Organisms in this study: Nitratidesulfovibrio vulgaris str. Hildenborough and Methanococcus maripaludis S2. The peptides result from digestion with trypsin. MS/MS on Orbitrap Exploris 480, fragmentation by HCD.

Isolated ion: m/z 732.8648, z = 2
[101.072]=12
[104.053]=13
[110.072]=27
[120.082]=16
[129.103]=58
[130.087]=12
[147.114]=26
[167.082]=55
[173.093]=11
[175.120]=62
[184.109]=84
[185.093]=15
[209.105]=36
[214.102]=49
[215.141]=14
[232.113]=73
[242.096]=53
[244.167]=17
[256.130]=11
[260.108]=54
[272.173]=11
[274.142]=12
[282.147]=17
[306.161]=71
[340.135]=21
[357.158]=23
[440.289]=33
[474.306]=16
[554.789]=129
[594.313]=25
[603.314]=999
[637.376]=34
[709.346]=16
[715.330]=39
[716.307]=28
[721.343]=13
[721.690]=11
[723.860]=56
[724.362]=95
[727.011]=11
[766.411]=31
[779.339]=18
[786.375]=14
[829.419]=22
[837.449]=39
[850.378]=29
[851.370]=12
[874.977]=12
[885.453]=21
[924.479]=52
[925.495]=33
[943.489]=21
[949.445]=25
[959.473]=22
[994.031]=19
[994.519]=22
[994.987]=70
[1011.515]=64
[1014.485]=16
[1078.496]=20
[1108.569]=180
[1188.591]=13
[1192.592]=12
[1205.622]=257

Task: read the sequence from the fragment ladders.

From precursor m/z 732.8648 and charge 2+, the neutral mass comes to 1463.715 Da.

y series, C-terminal end first, starting from the mass of water plus a proton (19.018):
y1 175.120: +156.102 = R
y(n) 474.306: +299.186 = unidentified residues
y(n) 637.376: +163.070 = Y
y(n) 766.411: +129.035 = E
y(n) 837.449: +71.038 = A
y(n) 924.479: +87.030 = S
y(n) 1011.515: +87.036 = S
y(n) 1108.569: +97.054 = P
y(n) 1205.622: +97.053 = P
Delta mass, final y ion to intact peptide (MH+): 259.10 = a gap that could be C + R, or M + Q

Starting from a proton (1.007), the b series reads from the N-terminus:
b2 260.108: +259.101 = a gap that could be C + R, or M + Q
b3 357.158: +97.050 = P

Sequence with mass gaps: [259.101 Da]PPSSAEY[299.186 Da]R.

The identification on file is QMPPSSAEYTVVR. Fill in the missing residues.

QM accounts for the 259.101 gap (calc. 259.099).
TVV accounts for the 299.186 gap (calc. 299.185).
The whole peptide comes to 1463.708 Da, against 1463.715 measured.

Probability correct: 0.99
What each peak is: y11++ 603.31 | y11 1205.62 | y10 1108.57 | y10++ 554.79 | prec-H2O++ 13C 724.36 | a2 232.11 | y9 1011.52 | y1 175.12 | prec-H2O++ 723.86 | PS-H2O internal 167.08 | b2 260.11 | b2-H2O 242.10 | y8 924.48 | y7 837.45 | y5 637.38 | y6 766.41 | y11-H2O++ 594.31 | b3 357.16 | b3-NH3 340.14 | PPS internal 282.15 | y4 474.31 | PS internal 185.09 | y11-NH3 1188.59 | immonium M 104.05 | a1 101.07